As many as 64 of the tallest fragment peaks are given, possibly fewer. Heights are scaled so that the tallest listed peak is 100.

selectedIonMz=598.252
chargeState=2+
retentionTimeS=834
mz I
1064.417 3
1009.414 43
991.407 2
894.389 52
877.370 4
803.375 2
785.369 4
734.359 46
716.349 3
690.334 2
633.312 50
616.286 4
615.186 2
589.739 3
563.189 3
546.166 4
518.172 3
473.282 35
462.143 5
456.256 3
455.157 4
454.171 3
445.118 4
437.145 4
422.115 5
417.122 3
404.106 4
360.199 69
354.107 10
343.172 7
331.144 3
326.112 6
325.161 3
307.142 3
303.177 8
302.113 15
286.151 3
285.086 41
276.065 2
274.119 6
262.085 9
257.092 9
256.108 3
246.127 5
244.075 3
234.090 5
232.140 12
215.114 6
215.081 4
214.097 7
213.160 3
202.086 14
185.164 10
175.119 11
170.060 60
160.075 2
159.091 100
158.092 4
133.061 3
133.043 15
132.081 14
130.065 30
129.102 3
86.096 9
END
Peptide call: WDC(cam)TC(cam)IGAGR
Match confidence: 99%
Other possibilities: nothing close
Modifications: carbamidomethylation on C3 and carbamidomethylation on C5 | Cleavages seen: 9 of 9 | Taxon: Homo sapiens
Annotation: 86.096 (imm(L/I)) | 133.043 (imm(C(cam))) | 158.092 (y(1)-NH3) | 159.091 (imm(W)) | 175.119 (y(1)) | 215.114 (y(2)-NH3) | 232.140 (y(2)) | 234.090 (internal-C(cam)T-CO) | 244.075 (internal-C(cam)T-H2O) | 262.085 (internal-C(cam)T) | 274.119 (a(2)) | 276.065 (internal-DC(cam)) | 286.151 (y(3)-NH3) | 302.113 (b(2)) | 303.177 (y(3)) | 331.144 (internal-C(cam)IG) | 343.172 (y(4)-NH3) | 360.199 (y(4)) | 404.106 (internal-C(cam)TC(cam)-H2O) | 422.115 (internal-C(cam)TC(cam)) | 456.256 (y(5)-NH3) | 462.143 (b(3)) | 473.282 (y(5)) | 563.189 (b(4)) | 589.739 (parent-NH3^2) | 616.286 (y(6)-NH3) | 633.312 (y(6)) | 716.349 (y(7)-H2O) | 734.359 (y(7)) | 877.370 (y(8)-NH3) | 894.389 (y(8)) | 991.407 (y(9)-H2O) | 1009.414 (y(9))

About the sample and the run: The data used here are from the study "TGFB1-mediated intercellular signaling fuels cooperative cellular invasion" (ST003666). The sample was sourced from Homo sapiens. Conditions of this sample: material: conditioned medium; strain: leader subpopulation. The digesting enzyme was trypsin. Spectra were acquired by HCD fragmentation; the instrument was Thermo Orbitrap Fusion Lumos Tribrid.